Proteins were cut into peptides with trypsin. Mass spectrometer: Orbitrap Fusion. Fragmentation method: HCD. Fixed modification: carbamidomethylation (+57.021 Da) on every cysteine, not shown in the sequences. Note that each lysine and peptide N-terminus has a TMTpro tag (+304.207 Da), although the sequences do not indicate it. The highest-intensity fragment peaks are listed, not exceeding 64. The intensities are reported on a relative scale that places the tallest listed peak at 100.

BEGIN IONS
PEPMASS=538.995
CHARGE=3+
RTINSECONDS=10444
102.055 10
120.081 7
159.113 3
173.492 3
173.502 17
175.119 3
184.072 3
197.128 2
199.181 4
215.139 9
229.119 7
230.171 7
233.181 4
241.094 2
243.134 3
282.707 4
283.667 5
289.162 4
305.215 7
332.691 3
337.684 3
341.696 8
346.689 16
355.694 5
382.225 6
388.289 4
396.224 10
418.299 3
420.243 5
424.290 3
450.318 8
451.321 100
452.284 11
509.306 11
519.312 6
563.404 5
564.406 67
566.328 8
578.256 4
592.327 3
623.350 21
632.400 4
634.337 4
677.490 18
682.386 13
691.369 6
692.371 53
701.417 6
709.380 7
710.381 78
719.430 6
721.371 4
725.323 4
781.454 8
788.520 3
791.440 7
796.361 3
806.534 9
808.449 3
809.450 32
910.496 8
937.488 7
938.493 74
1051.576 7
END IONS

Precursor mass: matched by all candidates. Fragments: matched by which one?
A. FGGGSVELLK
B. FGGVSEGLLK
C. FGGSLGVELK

The peptide is FGGGSVELLK (A). The b and y ion matches total 13 for A, 9 for B and 7 for C.

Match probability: 0.99
Fragment ions:
451.321: y1
564.406: y2
282.707: y2(2+)
677.490: y3
806.534: y4
452.284: b1
509.306: b2
566.328: b3
623.350: b4
710.381: b5
809.450: b6
938.493: b7
1051.576: b8
788.520: y4-18
692.371: b5-18
791.440: b6-18
424.290: a1
682.386: a5
781.454: a6
910.496: a7
215.139: internal EL-28
229.119: internal VE
243.134: internal EL
102.055: immonium E
120.081: immonium F
305.215: intact tag